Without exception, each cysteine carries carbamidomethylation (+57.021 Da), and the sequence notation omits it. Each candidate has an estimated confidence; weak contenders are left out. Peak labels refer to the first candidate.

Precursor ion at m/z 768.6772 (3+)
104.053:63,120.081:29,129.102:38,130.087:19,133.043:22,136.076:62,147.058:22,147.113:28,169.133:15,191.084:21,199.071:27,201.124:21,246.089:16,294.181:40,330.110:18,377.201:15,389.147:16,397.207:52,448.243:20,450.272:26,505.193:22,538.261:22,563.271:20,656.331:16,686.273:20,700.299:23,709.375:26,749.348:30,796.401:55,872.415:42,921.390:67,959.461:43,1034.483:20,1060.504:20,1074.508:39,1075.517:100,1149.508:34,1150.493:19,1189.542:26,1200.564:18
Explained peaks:
147.11,y1 +K
377.20,y3 +TE
448.24,y4 +A
563.27,y5 +D
749.35,y6 +W
921.39,y8 +GD
1034.48,y9 +L
1149.51,y10 +D
700.30,b6
129.10,y1-H2O
130.09,y1-NH3
397.21,int PGIE
133.04,C(cam) immonium
Top candidate: E[Methyl]CPGIEPVCVDLGDWDATEK - toss-up or ECPGIE[Methyl]PVCVDLGDWDATEK - toss-up
Species: Mus musculus

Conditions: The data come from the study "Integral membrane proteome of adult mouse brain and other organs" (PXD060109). The analysed material came from Mus musculus. Experimental condition: genotype: wild type; material: bladder; extract: integral membrane fraction (carbonate-extracted); time: adult. The protease used was trypsin.